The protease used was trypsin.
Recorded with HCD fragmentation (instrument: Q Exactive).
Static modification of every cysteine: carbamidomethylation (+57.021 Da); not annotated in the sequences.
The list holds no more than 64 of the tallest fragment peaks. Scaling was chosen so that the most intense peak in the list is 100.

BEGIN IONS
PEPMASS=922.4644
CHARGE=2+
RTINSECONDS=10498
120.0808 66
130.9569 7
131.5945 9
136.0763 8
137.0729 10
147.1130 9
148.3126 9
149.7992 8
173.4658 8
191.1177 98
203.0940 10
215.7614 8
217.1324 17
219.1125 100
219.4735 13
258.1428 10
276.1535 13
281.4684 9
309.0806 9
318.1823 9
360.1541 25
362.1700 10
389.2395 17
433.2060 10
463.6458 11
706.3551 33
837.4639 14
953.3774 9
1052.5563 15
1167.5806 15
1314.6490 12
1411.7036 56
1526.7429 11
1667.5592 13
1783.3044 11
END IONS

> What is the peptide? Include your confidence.
#1 AFVDPFDSQTSFLLEK (confidence 0.99)

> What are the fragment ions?
147.1130 (y1); 276.1535 (y2); 389.2395 (y3); 837.4639 (y7); 1052.5563 (y9); 1167.5806 (y10); 1314.6490 (y11); 1411.7036 (y12); 706.3551 (y12++); 1526.7429 (y13); 219.1125 (b2); 318.1823 (b3); 433.2060 (b4); 258.1428 (y2-H2O); 191.1177 (a2); 360.1541 (int(DPF)); 362.1700 (int(FVD)); 120.0808 (immonium F)

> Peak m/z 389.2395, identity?
Ion y3 is the peak at m/z 389.2395: the last 3 residues (LEK), charge 1+.

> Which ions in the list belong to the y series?
y1, y2, y3, y7, y9, y10, y11, y12 and y13.

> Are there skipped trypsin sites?
No site was missed.

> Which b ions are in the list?
b2, b3 and b4.